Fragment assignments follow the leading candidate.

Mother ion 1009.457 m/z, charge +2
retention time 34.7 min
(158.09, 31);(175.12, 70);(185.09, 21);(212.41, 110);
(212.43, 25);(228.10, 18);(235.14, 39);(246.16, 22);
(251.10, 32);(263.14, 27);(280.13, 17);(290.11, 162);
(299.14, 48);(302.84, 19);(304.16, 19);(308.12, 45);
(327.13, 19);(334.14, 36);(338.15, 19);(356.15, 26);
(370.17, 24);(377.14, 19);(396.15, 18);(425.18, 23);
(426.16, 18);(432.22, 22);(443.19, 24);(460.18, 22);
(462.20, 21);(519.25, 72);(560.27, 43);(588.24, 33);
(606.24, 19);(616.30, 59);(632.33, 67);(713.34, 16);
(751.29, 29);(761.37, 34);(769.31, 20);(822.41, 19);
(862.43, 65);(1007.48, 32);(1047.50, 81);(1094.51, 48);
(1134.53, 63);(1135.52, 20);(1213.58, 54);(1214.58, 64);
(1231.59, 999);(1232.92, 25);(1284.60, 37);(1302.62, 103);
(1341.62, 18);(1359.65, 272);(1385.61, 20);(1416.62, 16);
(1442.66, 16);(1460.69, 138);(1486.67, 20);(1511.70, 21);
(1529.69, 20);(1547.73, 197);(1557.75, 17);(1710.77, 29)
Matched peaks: y1-NH3 158.09; y1 175.12; int. PS 185.09; int. SY 251.10; a3 280.13; b3-H2O 290.11; int. YY-CO 299.14; y2 304.16; b3 308.12; int. YY 327.13; int. PSGQ 370.17; y3 432.22; y4 519.25; y11(2+) 616.30; y5 632.33; b8-H2O 769.31; y7 862.43; y9 1047.50; y10 1134.53; y11-H2O 1213.58; y11-H2O 13C 1214.58; y11 1231.59; y12 1302.62; y13 1359.65; y14 1460.69; y15 1547.73
Ranked matches:
  GSYYSTGAPSGQTELSQER	99%
Modifications: none
Elemental formula: C84H128N24O34
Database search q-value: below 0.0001
Source protein: Transcription factor Gibbin (AHDC1, Q5TGY3)
Protein positions: 814-832
Order not fixed by the main ion series: G1-Y3, G11-Q12, T13-E14

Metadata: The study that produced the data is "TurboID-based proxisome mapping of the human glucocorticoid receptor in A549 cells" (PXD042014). Species sampled: Homo sapiens. Sample details: strain: A549; material: cells; extract: streptavidin pull-down of biotinylated proteins. Digestion of the proteins employed trypsin. Data were collected with HCD fragmentation on Q Exactive HF.